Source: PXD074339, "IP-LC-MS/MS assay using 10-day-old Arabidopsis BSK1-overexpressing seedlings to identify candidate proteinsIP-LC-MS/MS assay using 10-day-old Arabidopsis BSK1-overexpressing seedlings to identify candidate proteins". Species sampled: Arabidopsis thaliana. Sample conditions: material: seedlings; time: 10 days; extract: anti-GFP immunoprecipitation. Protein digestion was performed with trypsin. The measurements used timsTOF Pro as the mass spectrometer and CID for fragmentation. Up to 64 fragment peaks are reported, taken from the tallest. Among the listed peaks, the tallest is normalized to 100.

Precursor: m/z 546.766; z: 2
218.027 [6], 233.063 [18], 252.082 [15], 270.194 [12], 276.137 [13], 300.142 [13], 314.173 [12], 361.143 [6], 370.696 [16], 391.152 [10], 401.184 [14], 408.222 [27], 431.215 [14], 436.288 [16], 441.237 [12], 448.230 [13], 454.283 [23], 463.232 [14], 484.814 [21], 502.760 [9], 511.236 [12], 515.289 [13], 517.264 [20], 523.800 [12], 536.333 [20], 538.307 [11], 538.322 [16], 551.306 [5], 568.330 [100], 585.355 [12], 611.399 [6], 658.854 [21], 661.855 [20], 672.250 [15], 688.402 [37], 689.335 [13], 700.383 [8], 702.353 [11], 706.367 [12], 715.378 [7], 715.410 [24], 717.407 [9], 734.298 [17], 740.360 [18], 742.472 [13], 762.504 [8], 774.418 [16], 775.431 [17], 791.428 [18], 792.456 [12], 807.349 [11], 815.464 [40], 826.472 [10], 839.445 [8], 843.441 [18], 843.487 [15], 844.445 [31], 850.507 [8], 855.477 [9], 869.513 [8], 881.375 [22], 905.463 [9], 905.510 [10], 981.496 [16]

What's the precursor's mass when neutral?
1091.517 Da, obtained as 2 × (m/z − 1.00728).

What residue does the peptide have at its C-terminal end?
A, alanine.

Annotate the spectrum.
b2 (270.194), b4 (454.283), b5 (568.330), b6 (715.378), b7 (843.441), b5-NH3 (551.306)

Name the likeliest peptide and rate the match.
{"RLPSNFQC[Carbamidomethyl]A": 0.95}